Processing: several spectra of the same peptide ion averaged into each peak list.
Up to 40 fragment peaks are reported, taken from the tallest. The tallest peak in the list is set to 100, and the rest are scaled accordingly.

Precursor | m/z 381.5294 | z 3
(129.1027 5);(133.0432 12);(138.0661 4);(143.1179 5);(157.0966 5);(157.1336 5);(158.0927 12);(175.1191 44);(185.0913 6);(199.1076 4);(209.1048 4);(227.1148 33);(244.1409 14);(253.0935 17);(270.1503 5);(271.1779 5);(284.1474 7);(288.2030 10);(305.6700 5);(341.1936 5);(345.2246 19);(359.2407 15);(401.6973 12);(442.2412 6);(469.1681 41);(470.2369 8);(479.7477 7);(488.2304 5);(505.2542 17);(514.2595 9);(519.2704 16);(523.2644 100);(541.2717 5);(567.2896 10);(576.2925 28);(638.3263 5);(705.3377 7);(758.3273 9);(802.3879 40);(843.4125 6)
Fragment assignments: 175.1191 [y1+ +R]; 288.2030 [y2+ +L]; 345.2246 [y3+ +G]; 505.2542 [y4+ +C(+57.02)]; 576.2925 [y5+ +A]; 705.3377 [y6+ +E]; 802.3879 [y7+ +P]; 401.6973 [y7++]; 479.7477 [y8++ +R]; 523.2644 [y9++ +S]; 185.0913 [b2+ +PS]; 341.1936 [b3+ +R]; 567.2896 [b5+ +PE]; 284.1474 [b5++]; 638.3263 [b6+ +A]; 158.0927 [y1-NH3+]; 271.1779 [y2-NH3+]; 488.2304 [y4-NH3+]; 514.2595 [y9-H2O++]; 157.0966 [a2+]; 244.1409 [internal SR]; 470.2369 [internal SRPE]; 133.0432 [immonium C(cam)]
Top hit: PSRPEAC(+57.02)GLR
Reliability: 99%
Also possible: none
Monoisotopic mass: 1141.5662 Da; Cleavages seen: 9 of 9; Protein: Uncharacterized protein YaeR (yaeR, P52096)

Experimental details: The sample analysed here came from Escherichia coli. The technique used to fragment the peptides was HCD.